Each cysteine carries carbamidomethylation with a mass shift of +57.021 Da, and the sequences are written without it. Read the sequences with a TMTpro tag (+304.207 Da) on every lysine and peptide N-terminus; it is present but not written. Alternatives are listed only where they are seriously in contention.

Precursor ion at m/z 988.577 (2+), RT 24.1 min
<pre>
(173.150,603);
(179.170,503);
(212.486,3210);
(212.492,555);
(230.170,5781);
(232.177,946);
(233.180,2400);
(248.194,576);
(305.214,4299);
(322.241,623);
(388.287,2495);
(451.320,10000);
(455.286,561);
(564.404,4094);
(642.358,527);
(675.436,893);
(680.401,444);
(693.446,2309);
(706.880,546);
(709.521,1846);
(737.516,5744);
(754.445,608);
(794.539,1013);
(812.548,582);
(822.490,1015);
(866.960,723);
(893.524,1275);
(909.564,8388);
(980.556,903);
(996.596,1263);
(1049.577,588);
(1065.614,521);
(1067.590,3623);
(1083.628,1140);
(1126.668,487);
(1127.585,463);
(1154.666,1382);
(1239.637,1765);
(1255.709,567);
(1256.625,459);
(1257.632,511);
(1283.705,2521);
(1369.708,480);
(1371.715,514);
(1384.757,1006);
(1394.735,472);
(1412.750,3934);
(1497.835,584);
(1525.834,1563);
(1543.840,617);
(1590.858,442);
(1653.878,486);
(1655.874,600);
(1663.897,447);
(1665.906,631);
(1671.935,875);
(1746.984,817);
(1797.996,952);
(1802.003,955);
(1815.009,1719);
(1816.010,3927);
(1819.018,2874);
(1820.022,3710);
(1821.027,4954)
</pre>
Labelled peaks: {"451.320": "y1", "564.404": "y2", "693.446": "y3", "822.490": "y4", "893.524": "y5", "980.556": "y6", "1067.590": "y7", "1239.637": "y9", "737.516": "b1", "794.539": "b2", "909.564": "b3", "996.596": "b4", "1083.628": "b5", "1154.666": "b6", "1283.705": "b7", "642.358": "b7^2+", "1412.750": "b8", "706.880": "b8^2+", "1525.834": "b9", "675.436": "y3-H2O", "1049.577": "y7-H2O", "1065.614": "b5-H2O", "1394.735": "b8-H2O", "709.521": "a1", "1126.668": "a6", "1255.709": "a7", "1384.757": "a8", "1497.835": "a9", "305.214": "whole tag"}
Proposed sequence: KGDSSAEELK - very high
Chemical formula: C67[13C]21H149N15[15N]6O28 | Theoretical neutral mass: 1975.1408 Da | Share of listed intensity explained: 58% | Bonds covered: 9 of 9

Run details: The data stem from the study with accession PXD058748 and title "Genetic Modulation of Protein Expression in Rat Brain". Species: Rattus norvegicus. Recorded for this sample: material: whole brain. The digest was prepared with trypsin. Fragmentation was carried out by HCD, with Orbitrap Fusion as the instrument.